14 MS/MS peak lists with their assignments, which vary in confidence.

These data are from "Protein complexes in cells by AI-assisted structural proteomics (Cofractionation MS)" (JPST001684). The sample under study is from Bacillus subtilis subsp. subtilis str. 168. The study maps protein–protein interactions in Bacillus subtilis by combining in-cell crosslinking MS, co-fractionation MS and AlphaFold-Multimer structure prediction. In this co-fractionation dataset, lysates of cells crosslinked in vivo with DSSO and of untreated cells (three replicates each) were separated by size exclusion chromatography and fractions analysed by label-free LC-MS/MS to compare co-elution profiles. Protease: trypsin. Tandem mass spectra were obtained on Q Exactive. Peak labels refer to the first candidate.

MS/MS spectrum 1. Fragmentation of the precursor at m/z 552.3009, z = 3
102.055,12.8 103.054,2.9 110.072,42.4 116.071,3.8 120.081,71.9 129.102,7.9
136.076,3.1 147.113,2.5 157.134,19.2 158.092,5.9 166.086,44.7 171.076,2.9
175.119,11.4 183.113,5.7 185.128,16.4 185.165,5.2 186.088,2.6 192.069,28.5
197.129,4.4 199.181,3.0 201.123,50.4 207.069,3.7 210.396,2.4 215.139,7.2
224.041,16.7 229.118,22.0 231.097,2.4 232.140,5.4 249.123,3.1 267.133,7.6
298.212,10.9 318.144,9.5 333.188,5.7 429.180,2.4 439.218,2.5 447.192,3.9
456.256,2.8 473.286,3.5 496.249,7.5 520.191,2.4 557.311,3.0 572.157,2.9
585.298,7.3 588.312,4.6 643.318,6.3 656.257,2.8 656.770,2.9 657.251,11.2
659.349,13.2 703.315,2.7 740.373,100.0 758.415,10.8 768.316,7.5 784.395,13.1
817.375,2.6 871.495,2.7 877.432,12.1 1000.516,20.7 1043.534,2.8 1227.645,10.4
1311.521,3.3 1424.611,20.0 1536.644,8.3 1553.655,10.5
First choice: unassigned

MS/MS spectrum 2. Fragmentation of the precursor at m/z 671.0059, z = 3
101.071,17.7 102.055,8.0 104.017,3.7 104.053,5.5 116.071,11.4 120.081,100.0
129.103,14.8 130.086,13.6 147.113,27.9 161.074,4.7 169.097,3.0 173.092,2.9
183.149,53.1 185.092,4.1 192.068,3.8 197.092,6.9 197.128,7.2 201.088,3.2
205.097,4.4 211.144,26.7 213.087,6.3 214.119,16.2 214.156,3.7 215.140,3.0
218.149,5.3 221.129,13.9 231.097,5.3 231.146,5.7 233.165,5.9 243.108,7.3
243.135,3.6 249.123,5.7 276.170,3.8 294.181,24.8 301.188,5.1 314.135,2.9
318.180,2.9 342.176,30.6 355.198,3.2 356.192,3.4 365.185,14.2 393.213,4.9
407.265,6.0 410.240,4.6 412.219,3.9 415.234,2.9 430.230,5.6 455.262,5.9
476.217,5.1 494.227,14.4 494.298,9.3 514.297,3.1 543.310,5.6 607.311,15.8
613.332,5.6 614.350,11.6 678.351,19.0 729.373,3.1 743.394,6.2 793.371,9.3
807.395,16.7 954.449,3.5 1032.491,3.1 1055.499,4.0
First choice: unidentified

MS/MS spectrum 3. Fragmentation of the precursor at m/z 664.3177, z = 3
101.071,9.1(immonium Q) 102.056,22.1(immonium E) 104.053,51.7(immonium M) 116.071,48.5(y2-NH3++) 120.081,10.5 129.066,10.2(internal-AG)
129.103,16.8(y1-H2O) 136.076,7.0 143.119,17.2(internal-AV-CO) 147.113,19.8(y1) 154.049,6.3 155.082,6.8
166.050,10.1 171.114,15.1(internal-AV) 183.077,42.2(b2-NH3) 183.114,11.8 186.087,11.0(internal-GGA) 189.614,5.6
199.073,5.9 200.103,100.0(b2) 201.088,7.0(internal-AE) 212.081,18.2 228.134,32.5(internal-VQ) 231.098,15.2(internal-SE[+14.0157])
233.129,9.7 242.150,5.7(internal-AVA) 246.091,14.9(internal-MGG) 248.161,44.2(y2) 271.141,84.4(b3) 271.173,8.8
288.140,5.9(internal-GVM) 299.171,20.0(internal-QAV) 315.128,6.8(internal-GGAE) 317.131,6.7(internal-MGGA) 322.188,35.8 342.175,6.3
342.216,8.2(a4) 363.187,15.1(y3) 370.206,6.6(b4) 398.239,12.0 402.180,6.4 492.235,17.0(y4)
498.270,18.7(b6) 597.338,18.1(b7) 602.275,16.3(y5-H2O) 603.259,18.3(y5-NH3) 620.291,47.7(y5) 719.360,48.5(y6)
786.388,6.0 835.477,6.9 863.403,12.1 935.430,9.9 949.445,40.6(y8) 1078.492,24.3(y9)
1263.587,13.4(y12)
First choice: AQAVAGVMGGAESE[+14.0157]VQEDTK (0.80); AQAVAGVMGGAE[+14.0157]SEVQEDTK (0.10)
Too few site-determining ions to place the modification firmly.
Protein match: Phenylalanine--tRNA ligase beta subunit (pheT, P17922); Species: Bacillus subtilis

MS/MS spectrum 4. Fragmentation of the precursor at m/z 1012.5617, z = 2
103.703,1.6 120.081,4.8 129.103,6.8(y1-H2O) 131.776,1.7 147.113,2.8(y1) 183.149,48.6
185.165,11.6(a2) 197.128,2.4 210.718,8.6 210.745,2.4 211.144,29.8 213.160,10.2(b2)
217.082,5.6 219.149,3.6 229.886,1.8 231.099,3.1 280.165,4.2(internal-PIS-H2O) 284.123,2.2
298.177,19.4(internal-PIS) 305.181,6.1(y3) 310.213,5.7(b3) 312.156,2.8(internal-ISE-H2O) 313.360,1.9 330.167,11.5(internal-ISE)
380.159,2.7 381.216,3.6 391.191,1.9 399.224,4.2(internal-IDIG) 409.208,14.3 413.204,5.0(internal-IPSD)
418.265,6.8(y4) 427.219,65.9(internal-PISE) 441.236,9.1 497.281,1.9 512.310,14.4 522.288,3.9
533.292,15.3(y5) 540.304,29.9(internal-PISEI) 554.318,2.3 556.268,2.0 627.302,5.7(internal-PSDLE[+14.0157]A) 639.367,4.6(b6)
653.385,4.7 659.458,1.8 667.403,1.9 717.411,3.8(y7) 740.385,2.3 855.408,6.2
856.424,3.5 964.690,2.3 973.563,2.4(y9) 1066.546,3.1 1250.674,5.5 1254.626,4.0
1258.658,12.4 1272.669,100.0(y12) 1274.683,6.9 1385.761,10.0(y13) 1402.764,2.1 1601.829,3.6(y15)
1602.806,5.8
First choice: IVPISEIPSDLE[+14.0157]AIDIGTK (0.85)
Calculated mass: 2023.1089 Da; Share of listed intensity explained: 59%; Bonds covered: 11 of 18; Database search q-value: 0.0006; Protein match: Phosphoglycerate kinase (pgk, P40924); Species: Bacillus subtilis; Order not shown by the fragments: I1-V2, S5-E6, P8-D10, L11-E12, A13-I14, G17-T18

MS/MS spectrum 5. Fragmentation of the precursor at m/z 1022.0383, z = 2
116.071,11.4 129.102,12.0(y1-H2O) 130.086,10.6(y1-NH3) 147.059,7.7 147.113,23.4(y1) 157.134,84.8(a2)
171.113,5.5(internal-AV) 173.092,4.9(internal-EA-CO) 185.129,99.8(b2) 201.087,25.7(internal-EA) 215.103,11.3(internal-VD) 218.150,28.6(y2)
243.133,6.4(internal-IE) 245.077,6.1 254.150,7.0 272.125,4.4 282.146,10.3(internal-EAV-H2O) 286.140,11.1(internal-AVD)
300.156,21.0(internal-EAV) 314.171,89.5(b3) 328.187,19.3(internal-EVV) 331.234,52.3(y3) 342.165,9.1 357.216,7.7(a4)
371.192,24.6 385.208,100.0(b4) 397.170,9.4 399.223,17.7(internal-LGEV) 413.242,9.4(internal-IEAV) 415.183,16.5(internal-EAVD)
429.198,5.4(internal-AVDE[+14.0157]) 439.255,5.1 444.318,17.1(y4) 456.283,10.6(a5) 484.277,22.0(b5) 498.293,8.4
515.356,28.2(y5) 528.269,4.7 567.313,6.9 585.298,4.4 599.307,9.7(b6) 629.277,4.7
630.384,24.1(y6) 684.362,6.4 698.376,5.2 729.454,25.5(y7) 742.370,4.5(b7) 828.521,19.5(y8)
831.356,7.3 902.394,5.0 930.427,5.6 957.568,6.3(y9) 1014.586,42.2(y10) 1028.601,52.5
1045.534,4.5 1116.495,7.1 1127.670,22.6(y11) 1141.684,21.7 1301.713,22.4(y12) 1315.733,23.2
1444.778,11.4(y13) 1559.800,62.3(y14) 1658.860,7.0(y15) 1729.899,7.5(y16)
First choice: AIEAVDE[+14.0157]C[+71.0371]LGEVVDAILAK (0.30); AIEAVDEC[+71.0371]LGE[+14.0157]VVDAILAK (0.10)
Too few site-determining ions to place the modification firmly.

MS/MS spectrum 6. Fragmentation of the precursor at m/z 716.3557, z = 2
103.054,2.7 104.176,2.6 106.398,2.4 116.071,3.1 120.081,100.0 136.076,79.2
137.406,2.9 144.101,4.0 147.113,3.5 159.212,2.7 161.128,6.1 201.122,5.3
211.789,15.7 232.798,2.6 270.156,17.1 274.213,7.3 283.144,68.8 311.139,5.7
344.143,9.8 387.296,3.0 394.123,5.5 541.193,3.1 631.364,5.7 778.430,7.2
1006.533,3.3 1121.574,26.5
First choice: no reliable match

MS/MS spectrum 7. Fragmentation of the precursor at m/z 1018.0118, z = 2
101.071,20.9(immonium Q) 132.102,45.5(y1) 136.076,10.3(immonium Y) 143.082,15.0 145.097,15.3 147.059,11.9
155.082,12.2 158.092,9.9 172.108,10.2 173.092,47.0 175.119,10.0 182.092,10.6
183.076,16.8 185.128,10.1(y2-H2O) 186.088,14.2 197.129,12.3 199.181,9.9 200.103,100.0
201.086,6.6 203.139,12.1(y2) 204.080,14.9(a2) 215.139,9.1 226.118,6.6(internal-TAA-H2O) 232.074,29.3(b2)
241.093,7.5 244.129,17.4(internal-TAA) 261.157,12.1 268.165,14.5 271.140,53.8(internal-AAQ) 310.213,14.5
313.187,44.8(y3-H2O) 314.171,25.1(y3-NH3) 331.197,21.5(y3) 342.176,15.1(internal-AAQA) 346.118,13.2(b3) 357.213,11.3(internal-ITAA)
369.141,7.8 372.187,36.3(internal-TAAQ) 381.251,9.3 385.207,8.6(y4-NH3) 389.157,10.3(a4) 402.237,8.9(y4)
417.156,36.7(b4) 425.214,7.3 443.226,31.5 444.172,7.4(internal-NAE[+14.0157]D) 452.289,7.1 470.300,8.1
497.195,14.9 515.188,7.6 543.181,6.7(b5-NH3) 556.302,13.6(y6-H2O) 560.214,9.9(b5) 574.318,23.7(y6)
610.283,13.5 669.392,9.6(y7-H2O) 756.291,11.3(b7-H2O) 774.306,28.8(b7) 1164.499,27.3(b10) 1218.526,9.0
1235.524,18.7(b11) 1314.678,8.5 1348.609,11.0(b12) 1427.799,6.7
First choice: GC[+71.0371]NAE[+14.0157]DVYNLALITAAQAL (0.40)

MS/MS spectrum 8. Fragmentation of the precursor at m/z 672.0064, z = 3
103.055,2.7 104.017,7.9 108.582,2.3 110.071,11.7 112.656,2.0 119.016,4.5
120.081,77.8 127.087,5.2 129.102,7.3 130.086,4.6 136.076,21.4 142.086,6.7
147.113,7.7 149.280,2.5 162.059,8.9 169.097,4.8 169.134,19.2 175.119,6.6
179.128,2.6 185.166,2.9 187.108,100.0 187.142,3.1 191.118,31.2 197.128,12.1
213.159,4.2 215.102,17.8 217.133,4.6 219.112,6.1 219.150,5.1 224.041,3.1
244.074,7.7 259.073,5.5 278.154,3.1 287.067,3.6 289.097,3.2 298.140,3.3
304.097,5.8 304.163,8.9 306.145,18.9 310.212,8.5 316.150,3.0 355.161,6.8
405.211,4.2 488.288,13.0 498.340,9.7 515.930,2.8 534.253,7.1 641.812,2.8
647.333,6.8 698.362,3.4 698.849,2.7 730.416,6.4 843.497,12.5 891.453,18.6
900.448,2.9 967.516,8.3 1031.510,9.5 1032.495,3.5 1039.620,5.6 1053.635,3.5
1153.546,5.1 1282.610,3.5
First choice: none found

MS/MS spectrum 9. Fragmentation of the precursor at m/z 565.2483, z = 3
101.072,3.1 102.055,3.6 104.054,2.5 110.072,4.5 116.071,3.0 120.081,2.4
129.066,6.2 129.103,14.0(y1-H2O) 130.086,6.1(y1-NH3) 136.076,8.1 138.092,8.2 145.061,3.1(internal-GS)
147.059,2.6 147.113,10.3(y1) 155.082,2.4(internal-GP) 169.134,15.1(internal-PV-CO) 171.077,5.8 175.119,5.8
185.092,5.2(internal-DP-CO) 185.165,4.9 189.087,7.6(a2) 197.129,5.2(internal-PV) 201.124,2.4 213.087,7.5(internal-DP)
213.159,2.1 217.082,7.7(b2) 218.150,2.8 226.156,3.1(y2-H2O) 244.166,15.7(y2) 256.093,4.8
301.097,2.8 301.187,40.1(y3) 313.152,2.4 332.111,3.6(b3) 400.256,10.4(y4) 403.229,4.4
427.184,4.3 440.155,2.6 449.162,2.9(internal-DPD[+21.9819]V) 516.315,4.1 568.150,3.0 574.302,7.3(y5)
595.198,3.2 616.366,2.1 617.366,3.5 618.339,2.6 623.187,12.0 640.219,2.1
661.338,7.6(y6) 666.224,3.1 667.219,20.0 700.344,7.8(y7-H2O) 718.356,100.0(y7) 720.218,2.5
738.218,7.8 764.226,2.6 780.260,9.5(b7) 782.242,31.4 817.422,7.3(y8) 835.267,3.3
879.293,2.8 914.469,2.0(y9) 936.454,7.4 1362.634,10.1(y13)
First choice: TDDPDVDPVGSC[+71.0371]VGPK with a sodium ion in place of a proton (+21.982 Da); the site is not settled (0.40)

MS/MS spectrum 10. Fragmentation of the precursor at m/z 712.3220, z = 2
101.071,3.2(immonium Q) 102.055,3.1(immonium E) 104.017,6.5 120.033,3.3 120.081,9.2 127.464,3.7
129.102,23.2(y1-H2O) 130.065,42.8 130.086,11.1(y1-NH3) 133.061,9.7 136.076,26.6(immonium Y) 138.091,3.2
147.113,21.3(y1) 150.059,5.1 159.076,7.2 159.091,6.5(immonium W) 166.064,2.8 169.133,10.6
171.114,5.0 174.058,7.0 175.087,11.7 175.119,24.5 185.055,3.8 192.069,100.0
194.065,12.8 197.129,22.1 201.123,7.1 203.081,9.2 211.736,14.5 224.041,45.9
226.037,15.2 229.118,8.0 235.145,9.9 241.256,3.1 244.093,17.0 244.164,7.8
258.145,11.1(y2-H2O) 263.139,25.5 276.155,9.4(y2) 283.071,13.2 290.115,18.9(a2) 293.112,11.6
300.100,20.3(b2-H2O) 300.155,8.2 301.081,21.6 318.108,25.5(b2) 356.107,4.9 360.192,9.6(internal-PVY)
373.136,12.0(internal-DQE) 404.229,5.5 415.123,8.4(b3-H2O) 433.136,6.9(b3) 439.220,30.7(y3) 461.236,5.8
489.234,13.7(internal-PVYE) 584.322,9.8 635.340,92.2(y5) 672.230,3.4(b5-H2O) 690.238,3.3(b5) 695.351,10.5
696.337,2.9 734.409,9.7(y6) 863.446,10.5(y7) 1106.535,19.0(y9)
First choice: DW[+15.9949]DQEVPVYEK (0.75)

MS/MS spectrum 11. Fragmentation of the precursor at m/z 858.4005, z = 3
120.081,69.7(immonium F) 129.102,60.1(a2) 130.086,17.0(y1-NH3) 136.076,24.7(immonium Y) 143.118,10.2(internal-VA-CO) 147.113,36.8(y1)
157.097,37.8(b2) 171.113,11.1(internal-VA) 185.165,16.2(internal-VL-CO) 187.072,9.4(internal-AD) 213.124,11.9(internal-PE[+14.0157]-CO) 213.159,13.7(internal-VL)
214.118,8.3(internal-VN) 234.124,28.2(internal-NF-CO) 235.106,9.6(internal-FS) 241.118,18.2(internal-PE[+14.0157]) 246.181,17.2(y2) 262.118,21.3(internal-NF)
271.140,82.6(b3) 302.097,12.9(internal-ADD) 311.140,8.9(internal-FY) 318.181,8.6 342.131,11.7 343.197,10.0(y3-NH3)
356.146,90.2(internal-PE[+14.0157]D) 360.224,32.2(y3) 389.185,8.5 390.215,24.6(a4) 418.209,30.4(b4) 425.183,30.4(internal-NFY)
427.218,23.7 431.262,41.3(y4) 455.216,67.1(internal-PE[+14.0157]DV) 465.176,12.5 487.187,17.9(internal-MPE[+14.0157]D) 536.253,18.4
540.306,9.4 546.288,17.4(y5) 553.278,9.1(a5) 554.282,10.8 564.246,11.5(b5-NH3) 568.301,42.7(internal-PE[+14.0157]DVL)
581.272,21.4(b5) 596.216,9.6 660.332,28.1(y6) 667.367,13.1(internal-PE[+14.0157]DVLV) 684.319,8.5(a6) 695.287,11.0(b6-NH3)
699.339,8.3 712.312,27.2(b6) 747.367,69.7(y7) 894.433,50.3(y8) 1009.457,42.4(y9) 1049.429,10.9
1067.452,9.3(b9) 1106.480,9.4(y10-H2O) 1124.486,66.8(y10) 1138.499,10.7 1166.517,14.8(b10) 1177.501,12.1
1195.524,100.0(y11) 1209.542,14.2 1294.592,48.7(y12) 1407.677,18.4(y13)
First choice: GVNFYMPE[+14.0157]DVLVADDFSNDANVK (0.60); GVNFYMPED[+14.0157]VLVADDFSNDANVK (0.30)
Too few site-determining ions to place the modification firmly.
Protein match: Phosphoglycerate kinase (pgk, P40924); Species: Bacillus subtilis

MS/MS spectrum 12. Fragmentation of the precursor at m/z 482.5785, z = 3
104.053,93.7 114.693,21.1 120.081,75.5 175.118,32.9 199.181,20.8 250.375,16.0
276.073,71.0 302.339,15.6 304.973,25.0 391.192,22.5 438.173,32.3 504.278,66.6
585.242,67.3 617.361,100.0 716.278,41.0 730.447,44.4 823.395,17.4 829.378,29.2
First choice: not identified

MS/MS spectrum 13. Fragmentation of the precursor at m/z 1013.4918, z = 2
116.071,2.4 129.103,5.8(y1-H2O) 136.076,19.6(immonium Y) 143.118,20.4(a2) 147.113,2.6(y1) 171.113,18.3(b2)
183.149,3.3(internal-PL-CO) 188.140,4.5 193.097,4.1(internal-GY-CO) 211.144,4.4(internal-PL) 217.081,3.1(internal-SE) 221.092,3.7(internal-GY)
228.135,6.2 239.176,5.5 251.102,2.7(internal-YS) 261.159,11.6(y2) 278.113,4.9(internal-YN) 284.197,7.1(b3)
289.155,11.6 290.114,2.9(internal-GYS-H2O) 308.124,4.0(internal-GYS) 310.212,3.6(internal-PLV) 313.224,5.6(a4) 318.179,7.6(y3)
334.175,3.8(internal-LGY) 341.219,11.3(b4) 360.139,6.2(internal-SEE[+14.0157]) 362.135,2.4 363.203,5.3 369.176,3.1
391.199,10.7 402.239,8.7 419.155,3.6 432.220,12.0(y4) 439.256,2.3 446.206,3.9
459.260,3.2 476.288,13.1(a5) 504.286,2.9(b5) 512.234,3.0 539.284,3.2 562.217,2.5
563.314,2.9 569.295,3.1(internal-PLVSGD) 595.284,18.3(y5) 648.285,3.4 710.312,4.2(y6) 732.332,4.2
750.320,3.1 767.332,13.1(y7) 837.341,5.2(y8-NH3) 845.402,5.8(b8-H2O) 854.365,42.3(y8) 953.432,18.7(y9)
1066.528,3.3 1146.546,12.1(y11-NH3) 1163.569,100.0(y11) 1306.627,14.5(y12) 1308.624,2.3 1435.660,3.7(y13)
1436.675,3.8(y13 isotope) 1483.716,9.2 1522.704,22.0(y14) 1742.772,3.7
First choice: GILGYSEE[+14.0157]PLVSGDYNGNK (0.90)
Calculated mass: 2024.9691 Da; Share of listed intensity explained: 80%; Bonds covered: 16 of 18; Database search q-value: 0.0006; Protein match: Glyceraldehyde-3-phosphate dehydrogenase 1 (gapA, P09124); Species: Bacillus subtilis; Order not shown by the fragments: G1-I2, P9-L10

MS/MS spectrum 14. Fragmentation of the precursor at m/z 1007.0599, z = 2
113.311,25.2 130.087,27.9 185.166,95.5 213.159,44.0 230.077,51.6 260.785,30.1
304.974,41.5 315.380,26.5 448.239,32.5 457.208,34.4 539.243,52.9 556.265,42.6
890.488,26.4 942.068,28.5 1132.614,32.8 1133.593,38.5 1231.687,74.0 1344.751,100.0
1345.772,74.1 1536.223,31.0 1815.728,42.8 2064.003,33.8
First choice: not identified